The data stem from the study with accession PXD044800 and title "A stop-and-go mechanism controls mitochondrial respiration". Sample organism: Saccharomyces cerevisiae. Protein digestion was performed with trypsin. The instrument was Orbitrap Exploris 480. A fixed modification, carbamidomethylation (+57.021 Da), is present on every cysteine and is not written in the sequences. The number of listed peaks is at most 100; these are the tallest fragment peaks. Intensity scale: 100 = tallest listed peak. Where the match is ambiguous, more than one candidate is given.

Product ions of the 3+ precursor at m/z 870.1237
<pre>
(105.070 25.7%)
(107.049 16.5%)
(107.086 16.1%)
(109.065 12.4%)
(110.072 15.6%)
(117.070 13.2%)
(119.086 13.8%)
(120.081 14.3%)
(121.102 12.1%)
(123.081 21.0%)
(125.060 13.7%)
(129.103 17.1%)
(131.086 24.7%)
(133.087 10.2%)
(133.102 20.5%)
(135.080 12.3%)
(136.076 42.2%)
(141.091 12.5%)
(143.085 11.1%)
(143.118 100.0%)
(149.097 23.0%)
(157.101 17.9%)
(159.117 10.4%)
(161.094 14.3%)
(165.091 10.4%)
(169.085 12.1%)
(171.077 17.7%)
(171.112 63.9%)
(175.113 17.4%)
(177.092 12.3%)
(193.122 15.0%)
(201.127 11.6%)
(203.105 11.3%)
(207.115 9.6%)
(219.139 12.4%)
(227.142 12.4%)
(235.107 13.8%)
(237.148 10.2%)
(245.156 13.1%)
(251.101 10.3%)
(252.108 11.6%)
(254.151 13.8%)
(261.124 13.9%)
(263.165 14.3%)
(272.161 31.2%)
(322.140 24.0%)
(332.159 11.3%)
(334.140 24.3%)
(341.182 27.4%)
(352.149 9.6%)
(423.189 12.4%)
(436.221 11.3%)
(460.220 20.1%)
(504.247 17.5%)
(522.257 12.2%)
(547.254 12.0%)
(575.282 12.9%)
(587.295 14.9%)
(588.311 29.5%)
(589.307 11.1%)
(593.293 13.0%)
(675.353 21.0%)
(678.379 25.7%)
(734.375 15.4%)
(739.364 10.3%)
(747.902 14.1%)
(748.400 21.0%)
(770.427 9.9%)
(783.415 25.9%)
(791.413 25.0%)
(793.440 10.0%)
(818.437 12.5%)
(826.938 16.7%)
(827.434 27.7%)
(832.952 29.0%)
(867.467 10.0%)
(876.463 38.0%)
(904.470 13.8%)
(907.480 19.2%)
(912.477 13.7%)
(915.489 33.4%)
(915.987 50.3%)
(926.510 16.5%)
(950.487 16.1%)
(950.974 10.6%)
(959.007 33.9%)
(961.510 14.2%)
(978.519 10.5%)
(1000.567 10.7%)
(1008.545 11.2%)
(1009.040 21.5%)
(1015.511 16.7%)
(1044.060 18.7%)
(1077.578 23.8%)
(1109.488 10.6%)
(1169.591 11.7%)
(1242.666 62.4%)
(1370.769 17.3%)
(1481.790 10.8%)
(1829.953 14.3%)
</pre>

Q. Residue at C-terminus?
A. Residue: phenylalanine (F).

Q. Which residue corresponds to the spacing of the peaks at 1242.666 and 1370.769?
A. Taking the difference yields 128.103, in agreement with lysine (K), residue mass 128.095.

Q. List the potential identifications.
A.
#1 GITSYAVSPYAQKPLQGIFHNAVF, probability 99%

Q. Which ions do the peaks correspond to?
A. 110.072 = imm(H), 120.081 = imm(F), 136.076 = imm(Y), 143.118 = a2, 171.112 = b2, 254.151 = b3-H2O, 272.161 = b3, 322.140 = int(SYA), 332.159 = int(PYA), 334.140 = int(TSY-H2O), 341.182 = b4-H2O, 352.149 = int(TSY), 423.189 = int(TSYA), 460.220 = int(PYAQ), 504.247 = b5-H2O, 522.257 = b5, 575.282 = b6-H2O, 587.295 = y5, 593.293 = b6, 904.470 = y8, 915.489 = y16++, 915.987 = y16++ isotope, 950.487 = y17-NH3++, 959.007 = y17++, 1008.545 = y18++, 1009.040 = y18++ isotope, 1015.511 = y9-NH3, 1044.060 = y19++, 1242.666 = y11, 1370.769 = y12, 1481.790 = y13-NH3, 1829.953 = y16

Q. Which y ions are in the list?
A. y5, y8, y11, y12, y16, y17, y18 and y19.

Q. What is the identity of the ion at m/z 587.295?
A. At m/z 587.295: y5, corresponding to the last 5 residues (HNAVF), charge 1+.

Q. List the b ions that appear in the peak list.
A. b2, b3, b5 and b6.